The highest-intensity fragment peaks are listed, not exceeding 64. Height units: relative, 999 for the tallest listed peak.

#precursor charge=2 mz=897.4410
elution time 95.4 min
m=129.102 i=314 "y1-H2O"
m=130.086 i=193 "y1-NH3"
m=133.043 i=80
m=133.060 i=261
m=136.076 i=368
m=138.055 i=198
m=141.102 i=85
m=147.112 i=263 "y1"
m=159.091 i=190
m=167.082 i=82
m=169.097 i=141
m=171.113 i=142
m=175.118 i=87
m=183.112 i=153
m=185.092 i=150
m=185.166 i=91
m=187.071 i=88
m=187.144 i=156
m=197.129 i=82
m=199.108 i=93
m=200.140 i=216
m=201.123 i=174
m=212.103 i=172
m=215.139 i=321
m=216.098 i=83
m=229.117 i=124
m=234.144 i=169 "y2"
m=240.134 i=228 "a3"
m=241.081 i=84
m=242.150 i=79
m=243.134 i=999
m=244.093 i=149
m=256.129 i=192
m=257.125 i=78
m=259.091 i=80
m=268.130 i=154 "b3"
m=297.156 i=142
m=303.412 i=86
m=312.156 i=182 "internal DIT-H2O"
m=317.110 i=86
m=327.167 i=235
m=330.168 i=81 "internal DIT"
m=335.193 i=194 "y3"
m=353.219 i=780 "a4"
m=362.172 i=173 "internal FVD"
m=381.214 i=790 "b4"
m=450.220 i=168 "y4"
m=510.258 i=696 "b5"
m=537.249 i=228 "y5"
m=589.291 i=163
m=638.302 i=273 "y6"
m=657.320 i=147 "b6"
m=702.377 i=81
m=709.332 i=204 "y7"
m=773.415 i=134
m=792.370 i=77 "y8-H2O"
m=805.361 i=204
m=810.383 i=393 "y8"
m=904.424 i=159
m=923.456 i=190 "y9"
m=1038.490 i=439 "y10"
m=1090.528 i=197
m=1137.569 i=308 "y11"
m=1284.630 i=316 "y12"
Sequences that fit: {"[Gln->pyro-Glu]-QGVLEFVDITATSDTSK": "99%"}
Chemical formula: C78H124N18O30; Theoretical neutral mass: 1792.8731 Da; Mass error: -3.1 ppm; Cleavages seen: 14 of 16; From protein: Glutaredoxin-1 (GLRX, A0ABI7WSP4); Position in protein: 40-56; Protein's organism: Felis catus; Order taken from the database: Q1-V3

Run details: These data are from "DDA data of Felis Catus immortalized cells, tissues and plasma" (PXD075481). Sample origin: Felis catus. Sample conditions: material: brain tissue; health: healthy. Proteins were digested with trypsin. Fragmentation was carried out by HCD, with Q Exactive HF as the instrument.